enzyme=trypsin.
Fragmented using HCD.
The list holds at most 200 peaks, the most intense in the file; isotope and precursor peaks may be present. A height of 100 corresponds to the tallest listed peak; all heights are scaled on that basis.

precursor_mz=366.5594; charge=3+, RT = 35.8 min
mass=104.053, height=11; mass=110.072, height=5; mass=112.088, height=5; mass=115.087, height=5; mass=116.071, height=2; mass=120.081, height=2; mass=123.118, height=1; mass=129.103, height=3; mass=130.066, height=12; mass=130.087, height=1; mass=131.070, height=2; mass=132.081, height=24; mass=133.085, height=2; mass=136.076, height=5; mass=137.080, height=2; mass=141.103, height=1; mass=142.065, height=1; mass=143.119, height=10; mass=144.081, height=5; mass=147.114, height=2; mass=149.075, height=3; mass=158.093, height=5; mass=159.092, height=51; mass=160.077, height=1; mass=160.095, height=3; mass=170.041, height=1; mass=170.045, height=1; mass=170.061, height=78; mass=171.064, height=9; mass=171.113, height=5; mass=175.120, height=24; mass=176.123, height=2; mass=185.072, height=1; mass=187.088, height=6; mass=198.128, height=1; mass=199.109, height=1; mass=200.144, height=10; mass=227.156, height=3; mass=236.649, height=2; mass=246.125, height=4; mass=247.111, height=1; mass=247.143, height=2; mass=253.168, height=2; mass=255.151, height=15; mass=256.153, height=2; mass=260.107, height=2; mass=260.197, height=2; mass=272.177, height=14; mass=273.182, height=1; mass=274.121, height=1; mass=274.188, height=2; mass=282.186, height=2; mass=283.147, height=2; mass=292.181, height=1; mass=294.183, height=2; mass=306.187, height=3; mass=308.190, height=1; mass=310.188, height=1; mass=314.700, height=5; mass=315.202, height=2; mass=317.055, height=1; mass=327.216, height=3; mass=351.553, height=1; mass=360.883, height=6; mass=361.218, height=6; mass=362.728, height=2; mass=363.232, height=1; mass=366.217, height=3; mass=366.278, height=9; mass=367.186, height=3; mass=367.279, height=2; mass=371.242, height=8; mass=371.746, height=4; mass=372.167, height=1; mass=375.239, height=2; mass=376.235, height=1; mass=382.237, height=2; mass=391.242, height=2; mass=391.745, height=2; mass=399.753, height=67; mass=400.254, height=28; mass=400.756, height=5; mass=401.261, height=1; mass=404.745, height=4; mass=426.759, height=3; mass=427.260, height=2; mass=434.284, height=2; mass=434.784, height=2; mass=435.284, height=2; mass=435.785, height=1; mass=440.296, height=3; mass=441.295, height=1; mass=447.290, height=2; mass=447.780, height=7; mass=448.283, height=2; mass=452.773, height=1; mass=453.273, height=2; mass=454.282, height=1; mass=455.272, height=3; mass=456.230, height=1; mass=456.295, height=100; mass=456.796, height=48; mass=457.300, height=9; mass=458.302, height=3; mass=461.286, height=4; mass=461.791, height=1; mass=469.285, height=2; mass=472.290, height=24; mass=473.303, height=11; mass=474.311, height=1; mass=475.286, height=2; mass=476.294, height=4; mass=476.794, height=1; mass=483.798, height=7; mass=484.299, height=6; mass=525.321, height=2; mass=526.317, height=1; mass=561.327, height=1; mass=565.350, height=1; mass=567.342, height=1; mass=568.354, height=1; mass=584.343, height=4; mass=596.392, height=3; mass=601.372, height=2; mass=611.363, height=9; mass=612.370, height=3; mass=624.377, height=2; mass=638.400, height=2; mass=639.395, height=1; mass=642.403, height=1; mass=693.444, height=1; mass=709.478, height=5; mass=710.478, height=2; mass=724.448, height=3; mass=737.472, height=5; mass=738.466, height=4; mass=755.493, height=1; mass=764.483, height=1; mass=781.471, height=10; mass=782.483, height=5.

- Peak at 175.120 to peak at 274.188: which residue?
  The match is valine (V): gap 99.068, residue mass 99.068.

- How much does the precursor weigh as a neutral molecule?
  With 1.00728 as the proton mass, (m/z − 1.00728) × 3 = 1096.656 Da.

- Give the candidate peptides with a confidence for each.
  WLGIRPTVR [99%]

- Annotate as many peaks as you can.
  456.295  y8 2+
399.753  y7 2+
159.092  imm. W
456.796  y8 2+ M+1
400.254  y7 2+ M+1
175.120  y1
472.290  y4
272.177  a2
781.471  y7-NH3
143.119  internal LG-CO
457.300  y8 2+ M+2
611.363  y5-NH3
371.242  y6 2+
447.780  y8-NH3 2+
360.883  prec-NH3 3+
361.218  prec-NH3 3+ M+1
158.093  y1-NH3
171.113  internal LG
112.088  imm. R-NH3
314.700  y5 2+
400.756  y7 2+ M+2
371.746  y6 2+ M+1
724.448  y6-NH3
612.370  y5-NH3 M+1
327.216  internal GIR
306.187  y5-NH3 2+
160.095  imm. W M+1
447.290  y8-H2O 2+
176.123  y1 M+1
448.283  y8-NH3 2+ M+1
375.239  y3
391.242  y7-NH3 2+
315.202  y5 2+ M+1
362.728  y6-NH3 2+
236.649  y4 2+
453.273  b8-H2O 2+
274.188  y2
273.182  a2 M+1
199.109  internal PT
363.232  y6-NH3 2+ M+1
454.282  y4-H2O
401.261  y7 2+ M+3

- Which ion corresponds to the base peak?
  Assignment for m/z 456.295: y8 2+, i.e. the last 8 residues (LGIRPTVR), charge 2+.

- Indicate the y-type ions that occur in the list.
  y1, y2, y3, y4, y5, y6, y7 and y8.